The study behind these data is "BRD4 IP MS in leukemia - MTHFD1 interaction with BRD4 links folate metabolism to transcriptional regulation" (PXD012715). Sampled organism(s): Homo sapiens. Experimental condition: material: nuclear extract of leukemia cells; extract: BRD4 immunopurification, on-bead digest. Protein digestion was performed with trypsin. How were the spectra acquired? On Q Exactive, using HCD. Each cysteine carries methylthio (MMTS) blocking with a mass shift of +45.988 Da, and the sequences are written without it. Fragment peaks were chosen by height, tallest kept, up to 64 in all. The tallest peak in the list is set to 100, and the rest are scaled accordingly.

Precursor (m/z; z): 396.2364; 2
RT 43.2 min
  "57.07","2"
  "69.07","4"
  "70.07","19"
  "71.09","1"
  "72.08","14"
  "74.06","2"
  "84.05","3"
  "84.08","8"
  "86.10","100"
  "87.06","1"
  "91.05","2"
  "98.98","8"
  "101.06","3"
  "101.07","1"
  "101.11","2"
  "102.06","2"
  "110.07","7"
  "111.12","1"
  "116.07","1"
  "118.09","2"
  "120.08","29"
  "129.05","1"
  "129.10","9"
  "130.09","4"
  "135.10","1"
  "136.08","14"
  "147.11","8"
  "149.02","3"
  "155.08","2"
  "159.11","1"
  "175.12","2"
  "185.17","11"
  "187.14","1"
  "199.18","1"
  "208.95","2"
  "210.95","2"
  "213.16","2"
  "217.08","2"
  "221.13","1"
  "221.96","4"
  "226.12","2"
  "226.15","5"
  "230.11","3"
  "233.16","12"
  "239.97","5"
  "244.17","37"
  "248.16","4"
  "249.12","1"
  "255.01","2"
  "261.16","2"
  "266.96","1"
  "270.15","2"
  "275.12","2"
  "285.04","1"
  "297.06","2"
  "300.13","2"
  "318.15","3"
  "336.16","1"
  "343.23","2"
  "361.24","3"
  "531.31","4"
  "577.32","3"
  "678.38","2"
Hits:
- IFTSVPK, confident
Precursor mass error: -0.8 ppm
Source protein: BolA-like protein 3 (BOLA3, Q53S33)
Position in protein: 100-106
Species: Homo sapiens
Neutral mass: 790.458 Da
Order not fixed by the main ion series: T3-S4
Ions assigned:
- 70.07: immonium P
- 72.08: immonium V
- 74.06: immonium T
- 84.08: immonium K-NH3
- 86.10: immonium L/I
- 101.11: immonium K
- 120.08: immonium F
- 129.10: y_1-H2O
- 130.09: y_1-NH3
- 147.11: y_1
- 221.13: int(FT-CO)
- 226.15: y_2-H2O
- 233.16: a_2
- 244.17: y_2
- 249.12: int(FT)
- 261.16: b_2
- 318.15: int(FTS-H2O)
- 336.16: int(FTS)
- 343.23: y_3
- 531.31: y_5
- 678.38: y_6